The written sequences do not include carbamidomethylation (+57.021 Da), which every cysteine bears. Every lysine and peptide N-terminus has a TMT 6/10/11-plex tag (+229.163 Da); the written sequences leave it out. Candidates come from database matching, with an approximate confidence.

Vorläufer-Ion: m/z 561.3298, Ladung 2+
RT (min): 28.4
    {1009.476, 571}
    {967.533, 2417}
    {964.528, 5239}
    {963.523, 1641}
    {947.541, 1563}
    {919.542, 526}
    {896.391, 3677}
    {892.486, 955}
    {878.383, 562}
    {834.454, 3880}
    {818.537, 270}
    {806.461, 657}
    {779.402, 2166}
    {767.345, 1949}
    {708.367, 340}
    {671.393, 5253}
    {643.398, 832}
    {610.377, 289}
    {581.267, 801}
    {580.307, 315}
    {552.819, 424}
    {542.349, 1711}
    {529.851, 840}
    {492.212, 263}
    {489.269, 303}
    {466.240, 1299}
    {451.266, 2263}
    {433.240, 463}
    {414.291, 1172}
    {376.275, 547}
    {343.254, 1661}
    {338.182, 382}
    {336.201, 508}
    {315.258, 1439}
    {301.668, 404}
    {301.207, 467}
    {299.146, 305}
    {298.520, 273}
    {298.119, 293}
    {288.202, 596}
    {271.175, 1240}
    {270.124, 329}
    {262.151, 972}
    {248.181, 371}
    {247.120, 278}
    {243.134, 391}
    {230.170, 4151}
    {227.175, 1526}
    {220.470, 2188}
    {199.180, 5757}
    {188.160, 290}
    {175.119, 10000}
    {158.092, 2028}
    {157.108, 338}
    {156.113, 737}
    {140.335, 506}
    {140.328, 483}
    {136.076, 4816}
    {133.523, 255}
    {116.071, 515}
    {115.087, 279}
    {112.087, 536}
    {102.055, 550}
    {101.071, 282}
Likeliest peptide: LAQEYLR, secure, 99%
Modifications: only the fixed ones | Elemental formula: C48[13C]4H85N12[15N]O14 | Monoisotopic mass: 1120.6443 Da | Share of listed intensity explained: 55% | Backbone bonds with an ion: 6 of 6 | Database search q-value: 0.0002 | Measured neutral mass: 1120.645 Da
Labelled peaks: imm Q = 101.071; imm E = 102.055; imm R-NH3 = 112.087; imm Y = 136.076; y1-H2O = 157.108; y1-NH3 = 158.092; y1 = 175.119; intact tag = 230.170; y2-NH3 = 271.175; y2 = 288.202; a1 = 315.258; b1 = 343.254; b2 = 414.291; y3 = 451.266; int(AQEY) = 492.212; b3 = 542.349; precursor-NH3++ = 552.819; y4 = 580.307; a4 = 643.398; b4 = 671.393; y5 = 708.367; y6 = 779.402; a5 = 806.461; b5 = 834.454; a6 = 919.542; b6 = 947.541

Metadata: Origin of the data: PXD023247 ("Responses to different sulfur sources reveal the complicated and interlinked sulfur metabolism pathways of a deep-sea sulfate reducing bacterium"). Sample source (organism): Oceanidesulfovibrio marinus. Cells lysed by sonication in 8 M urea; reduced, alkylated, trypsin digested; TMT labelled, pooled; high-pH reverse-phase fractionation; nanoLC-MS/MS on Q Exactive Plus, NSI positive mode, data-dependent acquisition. Conditions of this sample: run type: fraction series; strain: CS1; material: cells. The peptides come from proteins digested with trypsin. Which instrument and fragmentation? Q Exactive Plus and HCD.